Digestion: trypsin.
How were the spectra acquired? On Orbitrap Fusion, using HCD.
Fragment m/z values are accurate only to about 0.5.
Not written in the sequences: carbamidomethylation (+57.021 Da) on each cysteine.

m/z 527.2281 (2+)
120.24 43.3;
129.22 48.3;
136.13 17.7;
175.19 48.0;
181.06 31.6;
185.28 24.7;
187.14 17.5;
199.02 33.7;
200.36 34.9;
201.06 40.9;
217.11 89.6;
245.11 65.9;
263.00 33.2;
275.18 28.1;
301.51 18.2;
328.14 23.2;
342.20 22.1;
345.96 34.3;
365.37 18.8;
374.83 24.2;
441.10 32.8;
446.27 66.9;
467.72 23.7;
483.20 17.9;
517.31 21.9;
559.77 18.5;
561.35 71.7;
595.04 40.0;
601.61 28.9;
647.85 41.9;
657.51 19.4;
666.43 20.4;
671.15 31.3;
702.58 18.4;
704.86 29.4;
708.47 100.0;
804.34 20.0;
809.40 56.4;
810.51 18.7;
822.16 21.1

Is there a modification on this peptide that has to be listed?
Modifications to report: none.

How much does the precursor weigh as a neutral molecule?
1052.442 Da, the result of (m/z minus 1.00728) times 2.

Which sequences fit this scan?
  DETFDEAAR 99%

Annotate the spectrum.
- y6, 708.47
- a2, 217.11
- y5, 561.35
- y4, 446.27
- b2, 245.11
- y7, 809.40
- y1, 175.19
- imm F, 120.24
- b3-H2O, 328.14
- y7 iso1, 810.51

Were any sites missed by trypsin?
Count: 0.

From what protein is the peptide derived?
Ribosome-binding factor A (rbfA, A9W681), residues 105 to 113.

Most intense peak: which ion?
m/z 708.47, ion y6, the last 6 residues (FDEAAR), charge 1+.